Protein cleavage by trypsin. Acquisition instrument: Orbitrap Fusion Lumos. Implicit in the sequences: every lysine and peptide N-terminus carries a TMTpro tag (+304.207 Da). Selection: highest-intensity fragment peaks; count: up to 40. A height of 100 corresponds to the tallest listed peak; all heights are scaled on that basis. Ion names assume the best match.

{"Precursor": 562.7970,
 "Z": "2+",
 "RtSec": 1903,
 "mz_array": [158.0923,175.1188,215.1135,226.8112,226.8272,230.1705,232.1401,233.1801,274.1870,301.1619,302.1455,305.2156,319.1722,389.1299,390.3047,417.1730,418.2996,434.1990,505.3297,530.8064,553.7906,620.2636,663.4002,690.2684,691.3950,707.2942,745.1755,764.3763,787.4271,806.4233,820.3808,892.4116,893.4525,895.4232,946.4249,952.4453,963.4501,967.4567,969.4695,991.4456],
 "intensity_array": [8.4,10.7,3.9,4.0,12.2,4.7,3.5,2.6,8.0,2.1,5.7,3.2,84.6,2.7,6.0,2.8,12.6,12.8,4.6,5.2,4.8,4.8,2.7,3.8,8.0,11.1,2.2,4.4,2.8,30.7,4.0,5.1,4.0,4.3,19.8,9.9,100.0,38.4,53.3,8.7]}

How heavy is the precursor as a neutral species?
It comes to 1123.579 Da, via (m/z − 1.00728) × 2.

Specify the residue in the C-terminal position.
R, arginine.

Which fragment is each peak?
| m/z | ion |
|---|---|
| 175.12 | y1 |
| 232.14 | y2 |
| 319.17 | y3 |
| 434.20 | y4 |
| 620.26 | y6 |
| 707.29 | y7 |
| 418.30 | b1 |
| 505.33 | b2 |
| 691.40 | b4 |
| 806.42 | b5 |
| 893.45 | b6 |
| 158.09 | y1-NH3 |
| 215.11 | y2-NH3 |
| 301.16 | y3-H2O |
| 302.15 | y3-NH3 |
| 417.17 | y4-NH3 |
| 690.27 | y7-NH3 |
| 390.30 | a1 |
| 663.40 | a4 |
| 553.79 | p-H2O 2+ |
| 389.13 | SGED internal |
| 305.22 | cleaved tag |

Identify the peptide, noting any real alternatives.
1. LSGEDSGR (0.99)

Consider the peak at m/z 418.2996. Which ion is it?
m/z: 418.2996 | Ion: b1 | Description: the first residue (L), charge 1+

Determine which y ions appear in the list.
y1, y2, y3, y4, y6 and y7.